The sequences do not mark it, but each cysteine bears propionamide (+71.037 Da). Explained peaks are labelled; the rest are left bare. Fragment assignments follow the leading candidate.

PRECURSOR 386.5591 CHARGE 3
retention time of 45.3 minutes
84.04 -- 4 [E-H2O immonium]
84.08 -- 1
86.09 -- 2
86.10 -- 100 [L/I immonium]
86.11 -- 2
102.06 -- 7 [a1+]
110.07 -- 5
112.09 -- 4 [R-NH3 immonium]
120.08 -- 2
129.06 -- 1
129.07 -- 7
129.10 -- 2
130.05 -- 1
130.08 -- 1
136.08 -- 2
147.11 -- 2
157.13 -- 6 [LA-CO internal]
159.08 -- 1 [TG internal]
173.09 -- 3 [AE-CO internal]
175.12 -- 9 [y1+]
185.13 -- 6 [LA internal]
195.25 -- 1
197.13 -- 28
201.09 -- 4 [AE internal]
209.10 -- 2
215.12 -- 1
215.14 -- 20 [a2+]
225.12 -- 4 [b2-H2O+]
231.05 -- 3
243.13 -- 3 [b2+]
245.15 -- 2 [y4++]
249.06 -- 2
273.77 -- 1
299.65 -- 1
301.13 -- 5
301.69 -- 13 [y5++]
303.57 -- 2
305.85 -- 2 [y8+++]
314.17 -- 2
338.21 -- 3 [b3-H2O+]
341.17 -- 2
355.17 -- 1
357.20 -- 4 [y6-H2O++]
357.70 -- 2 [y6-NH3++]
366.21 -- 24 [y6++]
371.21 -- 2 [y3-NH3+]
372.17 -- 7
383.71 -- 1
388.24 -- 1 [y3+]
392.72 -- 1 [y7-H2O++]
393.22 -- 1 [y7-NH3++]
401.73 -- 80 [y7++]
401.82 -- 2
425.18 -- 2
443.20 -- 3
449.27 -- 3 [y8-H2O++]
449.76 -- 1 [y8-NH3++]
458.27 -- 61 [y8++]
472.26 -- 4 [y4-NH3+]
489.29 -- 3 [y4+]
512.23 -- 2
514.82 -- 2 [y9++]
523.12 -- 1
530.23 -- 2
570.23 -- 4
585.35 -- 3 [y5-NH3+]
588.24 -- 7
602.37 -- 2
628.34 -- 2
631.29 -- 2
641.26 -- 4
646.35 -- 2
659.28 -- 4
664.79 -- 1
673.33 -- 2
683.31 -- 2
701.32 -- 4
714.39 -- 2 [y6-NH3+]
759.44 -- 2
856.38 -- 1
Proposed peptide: EILAELTGRR
Confidence in the match: very high
Calculated mass: 1156.6564 Da | Cleavages seen: 8 of 9 | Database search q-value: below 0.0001 | Species: Bos taurus

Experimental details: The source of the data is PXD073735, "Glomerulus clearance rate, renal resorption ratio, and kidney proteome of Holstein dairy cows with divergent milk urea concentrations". Material from Bos taurus was analysed. Conditions of this sample: strain: German Holstein; material: kidney cortex and medulla; medium: total mixed ration, 15% crude protein. The peptides result from digestion with trypsin. Source instrument: Q Exactive HF.